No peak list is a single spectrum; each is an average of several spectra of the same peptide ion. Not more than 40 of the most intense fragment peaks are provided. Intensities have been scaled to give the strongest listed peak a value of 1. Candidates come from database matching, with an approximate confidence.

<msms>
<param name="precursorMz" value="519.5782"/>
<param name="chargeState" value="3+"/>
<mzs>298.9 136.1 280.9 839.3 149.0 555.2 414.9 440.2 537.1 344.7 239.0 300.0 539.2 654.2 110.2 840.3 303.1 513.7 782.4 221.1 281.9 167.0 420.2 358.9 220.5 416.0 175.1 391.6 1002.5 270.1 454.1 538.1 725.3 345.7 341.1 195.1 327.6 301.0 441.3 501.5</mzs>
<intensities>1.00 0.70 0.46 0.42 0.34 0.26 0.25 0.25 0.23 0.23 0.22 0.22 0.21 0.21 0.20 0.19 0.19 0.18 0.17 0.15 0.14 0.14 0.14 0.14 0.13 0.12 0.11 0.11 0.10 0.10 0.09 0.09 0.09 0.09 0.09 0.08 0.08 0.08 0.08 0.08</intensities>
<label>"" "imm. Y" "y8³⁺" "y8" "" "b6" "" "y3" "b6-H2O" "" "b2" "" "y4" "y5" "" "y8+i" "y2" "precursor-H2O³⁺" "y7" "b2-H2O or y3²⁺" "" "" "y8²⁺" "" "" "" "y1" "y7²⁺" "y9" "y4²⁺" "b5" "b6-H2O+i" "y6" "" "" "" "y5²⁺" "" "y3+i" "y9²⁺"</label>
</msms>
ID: HTSAGTYGGADVHQR
Confidence: 99%
Close rivals: nothing close
PTMs: none; Formula: C64H97N23O23; Calculated mass: 1555.7128 Da; Share of listed intensity explained: 60%; Backbone bonds with an ion: 11 of 14

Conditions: Source species: Zea mays. The fragments were produced by HCD. The fragment scans are low resolution (about ±0.5 m/z).